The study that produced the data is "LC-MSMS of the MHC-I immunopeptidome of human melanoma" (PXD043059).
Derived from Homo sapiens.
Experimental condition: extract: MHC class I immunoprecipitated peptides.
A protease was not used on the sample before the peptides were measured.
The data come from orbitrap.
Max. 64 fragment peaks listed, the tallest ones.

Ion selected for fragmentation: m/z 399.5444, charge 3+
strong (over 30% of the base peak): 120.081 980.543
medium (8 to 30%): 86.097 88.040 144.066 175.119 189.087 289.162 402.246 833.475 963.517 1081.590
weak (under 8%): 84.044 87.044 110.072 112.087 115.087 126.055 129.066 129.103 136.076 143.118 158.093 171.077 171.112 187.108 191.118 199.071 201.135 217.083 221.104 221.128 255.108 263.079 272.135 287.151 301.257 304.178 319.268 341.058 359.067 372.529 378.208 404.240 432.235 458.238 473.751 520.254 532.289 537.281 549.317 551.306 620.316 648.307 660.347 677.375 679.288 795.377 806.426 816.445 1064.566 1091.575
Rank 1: DTFRQFLNR (99%)
Formula: C53H81N17O15; Calculated monoisotopic mass: 1195.6098 Da; Error: +1.3 ppm; Intensity explained: 76%; Cleavages seen: 8 of 8; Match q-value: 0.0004; Taxon: Homo sapiens; Stretches of unproven order: none
Peak labels: 84.04 -> immonium Q-NH3 | 86.10 -> immonium L/I | 88.04 -> a1 | 112.09 -> immonium R-NH3 | 120.08 -> immonium F | 158.09 -> y1-NH3 | 175.12 -> y1 | 189.09 -> a2 | 199.07 -> b2-H2O | 217.08 -> b2 | 272.14 -> y2-NH3 | 289.16 -> y2 | 304.18 -> internal FR | 402.25 -> y3 | 432.24 -> internal FRQ | 520.25 -> b4 | 532.29 -> y4-NH3 | 549.32 -> y4 | 620.32 -> a5 | 648.31 -> b5 | 660.35 -> y5-NH3 | 677.38 -> y5 | 795.38 -> b6 | 816.45 -> y6-NH3 | 833.48 -> y6 | 963.52 -> y7-NH3 | 980.54 -> y7 | 1064.57 -> y8-NH3 | 1081.59 -> y8